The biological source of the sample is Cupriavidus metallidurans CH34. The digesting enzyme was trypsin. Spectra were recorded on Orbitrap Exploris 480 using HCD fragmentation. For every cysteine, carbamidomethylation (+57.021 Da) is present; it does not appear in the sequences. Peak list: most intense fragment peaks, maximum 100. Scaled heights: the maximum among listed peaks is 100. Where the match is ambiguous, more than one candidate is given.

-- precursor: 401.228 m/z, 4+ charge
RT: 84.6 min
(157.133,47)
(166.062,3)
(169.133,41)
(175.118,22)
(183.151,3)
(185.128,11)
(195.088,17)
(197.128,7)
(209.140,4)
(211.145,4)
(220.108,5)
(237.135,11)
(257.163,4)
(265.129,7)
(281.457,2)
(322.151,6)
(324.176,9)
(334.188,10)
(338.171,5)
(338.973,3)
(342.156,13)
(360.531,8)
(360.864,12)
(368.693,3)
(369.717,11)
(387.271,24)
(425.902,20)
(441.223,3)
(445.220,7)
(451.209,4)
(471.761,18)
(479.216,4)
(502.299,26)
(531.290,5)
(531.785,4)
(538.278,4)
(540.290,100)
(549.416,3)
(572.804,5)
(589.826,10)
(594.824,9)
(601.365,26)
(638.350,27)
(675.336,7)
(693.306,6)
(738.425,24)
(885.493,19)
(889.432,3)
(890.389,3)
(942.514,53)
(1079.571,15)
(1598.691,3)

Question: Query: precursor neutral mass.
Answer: By the relation M = (m/z − 1.00728) × 4, M is 1600.883 Da.

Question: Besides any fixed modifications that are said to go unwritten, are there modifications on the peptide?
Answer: Nope.

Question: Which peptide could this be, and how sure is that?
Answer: AAALPVHGFHVDLVR
Confidence in the match: near certain

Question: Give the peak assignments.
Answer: y1 = 175.118, y3 = 387.271, y4 = 502.299, y5 = 601.365, y6 = 738.425, y6++ = 369.717, y7 = 885.493, y8 = 942.514, y8++ = 471.761, y9 = 1079.571, y9++ = 540.290, y9+++ = 360.531, y10++ = 589.826, y11++ = 638.350, y11+++ = 425.902, y2-NH3 = 257.163, y9-H2O++ = 531.290, internal-AL-CO = 157.133, internal-PV-CO = 169.133, internal-LP-CO = 183.151, internal-AL = 185.128, internal-HG = 195.088, internal-PV = 197.128, internal-VH-CO = 209.140, internal-LP = 211.145, internal-VH = 237.135, internal-PVH = 334.188, internal-HGF = 342.156, internal-VHGF = 441.223, internal-HGFH = 479.216, internal-PVHGF = 538.278, internal-PVHGFH = 675.336

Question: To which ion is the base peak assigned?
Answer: The ion observed at m/z 540.290 is y9++. It represents the last 9 residues (HGFHVDLVR), charge 2+.

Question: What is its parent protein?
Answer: 5-methyltetrahydropteroyltriglutamate--homocysteine methyltransferase (metE, Q1LEK0), residues 256 to 270.

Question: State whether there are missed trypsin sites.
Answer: Zero.

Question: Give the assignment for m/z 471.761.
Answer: The peak at m/z 471.761 is assigned to y8++, which represents the last 8 residues (GFHVDLVR), charge 2+.